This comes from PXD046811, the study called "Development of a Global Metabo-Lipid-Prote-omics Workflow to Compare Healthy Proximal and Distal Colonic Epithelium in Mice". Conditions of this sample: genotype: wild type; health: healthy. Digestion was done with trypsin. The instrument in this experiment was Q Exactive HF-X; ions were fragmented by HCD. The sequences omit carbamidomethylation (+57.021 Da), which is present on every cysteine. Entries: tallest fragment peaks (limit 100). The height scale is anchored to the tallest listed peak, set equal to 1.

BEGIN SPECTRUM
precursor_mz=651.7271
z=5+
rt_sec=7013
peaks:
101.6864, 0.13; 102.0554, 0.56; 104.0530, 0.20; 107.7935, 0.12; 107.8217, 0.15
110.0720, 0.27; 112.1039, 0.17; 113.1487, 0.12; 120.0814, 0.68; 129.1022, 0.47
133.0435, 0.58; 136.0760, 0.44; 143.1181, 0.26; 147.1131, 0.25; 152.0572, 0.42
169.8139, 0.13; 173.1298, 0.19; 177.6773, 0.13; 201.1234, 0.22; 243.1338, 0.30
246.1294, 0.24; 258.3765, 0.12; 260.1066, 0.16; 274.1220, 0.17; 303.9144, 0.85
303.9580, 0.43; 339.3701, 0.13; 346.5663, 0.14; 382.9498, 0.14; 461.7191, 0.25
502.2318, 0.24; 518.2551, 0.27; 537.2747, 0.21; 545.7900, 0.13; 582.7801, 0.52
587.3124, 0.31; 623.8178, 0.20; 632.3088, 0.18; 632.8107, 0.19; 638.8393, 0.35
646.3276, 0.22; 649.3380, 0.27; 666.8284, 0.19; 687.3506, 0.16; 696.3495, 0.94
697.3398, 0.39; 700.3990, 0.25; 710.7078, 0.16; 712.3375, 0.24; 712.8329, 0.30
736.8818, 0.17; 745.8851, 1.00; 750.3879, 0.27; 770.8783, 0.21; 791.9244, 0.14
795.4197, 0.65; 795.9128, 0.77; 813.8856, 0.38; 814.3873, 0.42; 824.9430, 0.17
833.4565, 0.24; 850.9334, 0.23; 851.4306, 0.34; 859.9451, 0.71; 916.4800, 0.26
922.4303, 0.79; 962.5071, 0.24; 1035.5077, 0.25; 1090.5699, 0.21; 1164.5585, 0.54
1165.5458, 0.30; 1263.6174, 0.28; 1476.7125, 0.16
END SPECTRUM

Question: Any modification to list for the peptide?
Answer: No, nothing to report.

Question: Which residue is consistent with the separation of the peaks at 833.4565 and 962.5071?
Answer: Subtraction gives 129.0506, which matches the residue mass of glutamate (E) (129.0426).

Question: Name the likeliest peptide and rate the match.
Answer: SLRTEYGDLEVCIEVVDSVQEAIDHIHK
Match confidence: almost certain

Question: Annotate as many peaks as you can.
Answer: y1 +K = 147.1131, y5 = 649.3380, y7 +AI = 833.4565, y8 +E = 962.5071, y9 +Q = 1090.5699, y9²⁺ = 545.7900, y11²⁺ +SV = 638.8393, y12²⁺ +D = 696.3495, y13²⁺ +V = 745.8851, y14²⁺ +V = 795.4197, y15²⁺ +E = 859.9451, y16²⁺ +I = 916.4800, b2 +SL = 201.1234, b5 +RTE = 587.3124, b6 +Y = 750.3879, b8 +GD = 922.4303, b8²⁺ = 461.7191, b9 +L = 1035.5077, b9²⁺ = 518.2551, b10 +E = 1164.5585, b10²⁺ = 582.7801, b11 +V = 1263.6174, b11²⁺ = 632.3088, b12²⁺ +C = 712.3375, y1-H2O = 129.1022, y9-NH3²⁺ = 537.2747, y12-H2O²⁺ = 687.3506, y13-H2O²⁺ = 736.8818, y15-H2O²⁺ = 850.9334, y15-NH3²⁺ = 851.4306, a2 = 173.1298, int LE = 243.1338, int CI-CO = 246.1294, int VC = 260.1066, int CI = 274.1220, int LEVC = 502.2318, immonium E = 102.0554, immonium H = 110.0720, immonium C(cam) = 133.0435, immonium Y = 136.0760, b11²⁺ isotope = 632.8107, b12²⁺ isotope = 712.8329

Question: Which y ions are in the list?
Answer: y1, y5, y7, y8, y9, y11, y12, y13, y14, y15 and y16.

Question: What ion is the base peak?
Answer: m/z: 745.8851 | Ion: y13²⁺ | Description: the last 13 residues (VDSVQEAIDHIHK), charge 2+

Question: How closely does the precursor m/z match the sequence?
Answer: Error in ppm: +2.0 (calculated m/z 651.7258).